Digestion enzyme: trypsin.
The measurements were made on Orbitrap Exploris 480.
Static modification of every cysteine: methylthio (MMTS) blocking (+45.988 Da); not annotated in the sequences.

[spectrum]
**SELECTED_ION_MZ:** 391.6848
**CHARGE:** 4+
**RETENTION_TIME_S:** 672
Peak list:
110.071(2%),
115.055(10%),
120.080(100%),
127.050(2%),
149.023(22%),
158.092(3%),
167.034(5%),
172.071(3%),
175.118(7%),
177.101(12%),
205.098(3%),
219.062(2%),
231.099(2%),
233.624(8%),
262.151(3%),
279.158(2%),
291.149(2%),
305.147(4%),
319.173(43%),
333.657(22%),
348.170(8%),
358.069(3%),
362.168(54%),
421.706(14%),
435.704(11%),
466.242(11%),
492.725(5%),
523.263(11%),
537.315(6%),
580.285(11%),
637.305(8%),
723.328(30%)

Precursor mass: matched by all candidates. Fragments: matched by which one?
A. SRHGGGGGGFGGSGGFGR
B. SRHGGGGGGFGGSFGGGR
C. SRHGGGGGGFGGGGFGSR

Select C (SRHGGGGGGFGGGGFGSR).

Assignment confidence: 99%
Peak labels: imm H 110.07; imm F 120.08; y1-NH3 158.09; internal-GGG 172.07; y1 175.12; internal-GF-CO 177.10; internal-GF 205.10; y4++ 233.62; y2 262.15; b7++ 305.15; y3 319.17; b8++ 333.66; b9++ 362.17; b10++ 435.70; y4 466.24; b12++ 492.73; y5 523.26; y6 580.29; y7 637.31; b9 723.33